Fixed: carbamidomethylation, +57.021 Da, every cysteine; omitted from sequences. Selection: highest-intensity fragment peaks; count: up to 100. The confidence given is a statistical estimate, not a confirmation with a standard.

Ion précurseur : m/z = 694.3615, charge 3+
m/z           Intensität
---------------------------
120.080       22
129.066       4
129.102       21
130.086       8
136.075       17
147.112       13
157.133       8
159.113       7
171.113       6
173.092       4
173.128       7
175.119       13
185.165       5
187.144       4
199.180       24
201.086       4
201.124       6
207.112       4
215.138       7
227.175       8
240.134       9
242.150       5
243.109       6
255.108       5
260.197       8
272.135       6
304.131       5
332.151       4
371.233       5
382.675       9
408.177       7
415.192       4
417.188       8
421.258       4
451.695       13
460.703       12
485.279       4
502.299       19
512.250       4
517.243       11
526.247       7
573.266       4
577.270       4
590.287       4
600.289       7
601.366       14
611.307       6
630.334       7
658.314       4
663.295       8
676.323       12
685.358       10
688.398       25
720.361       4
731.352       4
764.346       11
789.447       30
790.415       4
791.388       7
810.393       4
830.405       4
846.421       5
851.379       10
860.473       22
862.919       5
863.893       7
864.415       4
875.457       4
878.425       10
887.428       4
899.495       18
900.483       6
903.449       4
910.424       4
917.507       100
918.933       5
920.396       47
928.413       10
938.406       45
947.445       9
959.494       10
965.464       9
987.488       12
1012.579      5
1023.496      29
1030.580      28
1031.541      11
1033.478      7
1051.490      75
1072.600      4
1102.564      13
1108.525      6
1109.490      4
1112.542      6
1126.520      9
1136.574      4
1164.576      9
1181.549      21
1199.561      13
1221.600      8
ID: DRPFM[Oxidation]TSSIIGATSVNQLK (confidence 99%)
Modified residues: oxidation on M5
Monoisotopic mass: 2080.0623 Da
Error: +0.2 ppm
Intensity explained: 67%
Protein's organism: Pisum sativum
Assignments:
120.080  F immonium
129.066  internal GA
129.102  y(1)-H2O
130.086  y(1)-NH3
147.112  y(1)
171.113  internal IG
173.092  internal AT
173.128  internal SI-CO
199.180  internal II-CO
201.124  internal SI
227.175  internal II
242.150  internal QL
243.109  internal NQ
255.108  b(2)-NH3
260.197  y(2)
272.135  b(2)
332.151  b(5) 2+
371.233  y(3)-NH3
382.675  b(6) 2+
417.188  b(7)-H2O 2+
460.703  b(8)-H2O 2+
485.279  y(4)-NH3
502.299  y(4)
517.243  b(9)-H2O 2+
526.247  b(9) 2+
601.366  y(5)
611.307  b(11) 2+
663.295  b(5)
688.398  y(6)
764.346  b(6)
789.447  y(7)
851.379  b(7)
860.473  y(8)
899.495  y(9)-H2O
900.483  y(9)-NH3
917.507  y(9)
920.396  b(8)-H2O
938.406  b(8)
987.488  b(9)-CH4SO
1012.579  y(10)-H2O
1023.496  a(9)
1030.580  y(10)
1033.478  b(9)-H2O
1051.490  b(9)
1136.574  a(10)
1164.576  b(10)
1221.600  b(11)

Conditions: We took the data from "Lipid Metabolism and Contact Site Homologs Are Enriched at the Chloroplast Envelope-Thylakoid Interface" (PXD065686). Sample species: Lathyrus oleraceus. Conditions of this sample: material: chloroplast membrane fraction; extract: sucrose gradient membrane fraction, in-gel tryptic digest. Cleavage enzyme: trypsin. The instrument in this experiment was Orbitrap Eclipse.